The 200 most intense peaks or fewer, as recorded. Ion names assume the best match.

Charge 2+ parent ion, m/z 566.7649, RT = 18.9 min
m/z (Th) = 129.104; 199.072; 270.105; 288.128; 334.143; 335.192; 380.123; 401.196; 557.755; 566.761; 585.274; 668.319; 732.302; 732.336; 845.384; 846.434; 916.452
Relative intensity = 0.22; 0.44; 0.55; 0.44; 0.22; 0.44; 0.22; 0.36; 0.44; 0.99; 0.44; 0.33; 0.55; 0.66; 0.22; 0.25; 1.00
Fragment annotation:
335.192	y3
732.336	y6
916.452	y8
401.196	b4
129.104	y1-18
199.072	b2-18
270.105	b3-18
557.755	precursor-18^2
566.761	precursor^2
Match: DTAIM(+15.99)SYSTK (probable)
Modified residues: oxidation on M5 | Elemental formula: C47H77N11O19S | Monoisotopic mass: 1131.5118 Da | Error: +3.0 ppm | Matched intensity: 66% | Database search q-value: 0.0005 | Organism: Escherichia coli | Order not fixed by the main ion series: D1-T2, A3-I4, M5-Y7, S8-K10

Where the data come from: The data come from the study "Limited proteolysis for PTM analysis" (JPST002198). A mycobacterial DNA-binding protein with a long lysine-rich intrinsically disordered region was analysed for post-translational modifications by limited trypsin proteolysis. The native mycobacterial protein was compared with a recombinant version expressed in E. coli, which lacked the lysine methylation. Protease for the digest: trypsin. What were the spectra measured on? TripleTOF 5600.